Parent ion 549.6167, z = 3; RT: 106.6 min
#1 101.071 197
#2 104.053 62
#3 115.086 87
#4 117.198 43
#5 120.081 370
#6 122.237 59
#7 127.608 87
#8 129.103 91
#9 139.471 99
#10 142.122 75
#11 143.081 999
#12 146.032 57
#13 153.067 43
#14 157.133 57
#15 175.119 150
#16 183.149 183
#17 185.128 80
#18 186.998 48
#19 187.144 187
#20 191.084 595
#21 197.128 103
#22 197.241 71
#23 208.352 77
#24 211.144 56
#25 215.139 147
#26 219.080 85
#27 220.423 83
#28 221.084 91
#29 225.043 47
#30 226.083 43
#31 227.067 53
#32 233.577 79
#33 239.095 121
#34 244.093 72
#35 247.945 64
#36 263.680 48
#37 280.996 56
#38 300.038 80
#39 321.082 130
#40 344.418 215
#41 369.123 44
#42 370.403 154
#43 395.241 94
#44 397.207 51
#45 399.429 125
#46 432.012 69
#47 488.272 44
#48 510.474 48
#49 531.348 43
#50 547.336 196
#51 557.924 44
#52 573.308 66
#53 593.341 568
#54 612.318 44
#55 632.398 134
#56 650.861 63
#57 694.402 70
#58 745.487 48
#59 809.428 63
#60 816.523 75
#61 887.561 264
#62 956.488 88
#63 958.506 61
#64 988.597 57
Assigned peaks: y1 = 175.12, y6^2 = 395.24, y8^2 = 488.27, y10^2 = 593.34, y11^2 = 650.86, b2 = 219.08, y8-NH3 = 958.51, a2 = 191.08, int DPIA = 397.21, imm Q = 101.07, imm M = 104.05
Suggested sequence: SMQDPIADMLTRIR
Posterior probability: 90%
Modified residues: none | Monoisotopic mass: 1645.8280 Da | Intensity explained: 25% | Bond coverage: 6 of 13 | Precursor neutral mass: 1645.828 Da

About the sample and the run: A multicistronic plasmid carrying several genes relevant to a synthetic cell, forming a partial minimal genome, was expressed in the recombinant PURE cell-free system. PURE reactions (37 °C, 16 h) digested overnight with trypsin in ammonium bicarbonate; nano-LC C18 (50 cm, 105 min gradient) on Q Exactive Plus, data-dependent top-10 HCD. Conditions of this sample: material: cell-free expression reaction (PURE system); time: 16 h at 37 °C; extract: tryptic digest. The enzyme used for digestion was trypsin.